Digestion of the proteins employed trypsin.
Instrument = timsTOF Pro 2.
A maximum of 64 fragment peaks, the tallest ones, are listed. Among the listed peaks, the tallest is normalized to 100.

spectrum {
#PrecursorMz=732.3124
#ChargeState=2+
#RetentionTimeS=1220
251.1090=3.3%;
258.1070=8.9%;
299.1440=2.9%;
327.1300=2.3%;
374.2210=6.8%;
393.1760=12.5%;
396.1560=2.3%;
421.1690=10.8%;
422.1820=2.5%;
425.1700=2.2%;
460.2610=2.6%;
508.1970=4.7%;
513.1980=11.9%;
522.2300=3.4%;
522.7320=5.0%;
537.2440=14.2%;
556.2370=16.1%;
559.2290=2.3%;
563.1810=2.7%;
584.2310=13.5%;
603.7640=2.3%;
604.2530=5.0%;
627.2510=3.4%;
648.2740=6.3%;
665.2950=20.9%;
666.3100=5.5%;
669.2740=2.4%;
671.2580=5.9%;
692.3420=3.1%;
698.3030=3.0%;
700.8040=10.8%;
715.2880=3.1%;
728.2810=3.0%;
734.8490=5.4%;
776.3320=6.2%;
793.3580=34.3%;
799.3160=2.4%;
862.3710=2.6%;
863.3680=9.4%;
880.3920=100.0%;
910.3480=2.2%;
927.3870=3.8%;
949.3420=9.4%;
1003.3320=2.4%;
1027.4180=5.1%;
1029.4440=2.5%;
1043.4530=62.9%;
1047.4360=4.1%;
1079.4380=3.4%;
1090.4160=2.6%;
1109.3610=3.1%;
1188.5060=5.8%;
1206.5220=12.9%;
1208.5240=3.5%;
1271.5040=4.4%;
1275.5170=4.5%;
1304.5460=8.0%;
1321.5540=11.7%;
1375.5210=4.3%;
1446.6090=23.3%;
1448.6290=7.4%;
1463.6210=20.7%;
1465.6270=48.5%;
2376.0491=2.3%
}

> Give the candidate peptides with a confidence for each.
AADYYSQQM[Dioxidation]AQR 0.90

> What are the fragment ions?
y3 (374.2210), y4 (537.2440), y5 (665.2950), y6 (793.3580), y7 (880.3920), y8 (1043.4530), y8++ (522.2300), y9 (1206.5220), y9++ (603.7640), y10 (1321.5540), b3 (258.1070), b4 (421.1690), b5 (584.2310), b6 (671.2580), b7 (799.3160), b8 (927.3870), b9 (1090.4160), y5-NH3 (648.2740), y6-NH3 (776.3320), y7-H2O (862.3710), y7-NH3 (863.3680), y9-H2O (1188.5060), y10-NH3 (1304.5460), b8-NH3 (910.3480), b11-H2O (1271.5040), a4 (393.1760), a5 (556.2370), parent (1463.6210), int(YY) (327.1300), int(ADYY) (513.1980)

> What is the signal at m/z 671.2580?
Peak at m/z 671.2580, assigned b6: the first 6 residues (AADYYS), charge 1+.

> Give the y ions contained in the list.
y3, y4, y5, y6, y7, y8, y9 and y10.

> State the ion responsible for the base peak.
m/z 880.3920 is labelled y7, which refers to the last 7 residues (SQQMAQR), charge 1+.

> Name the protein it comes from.
Guanylate-binding protein 6 (GBP6, Q6ZN66), residues 330 to 341.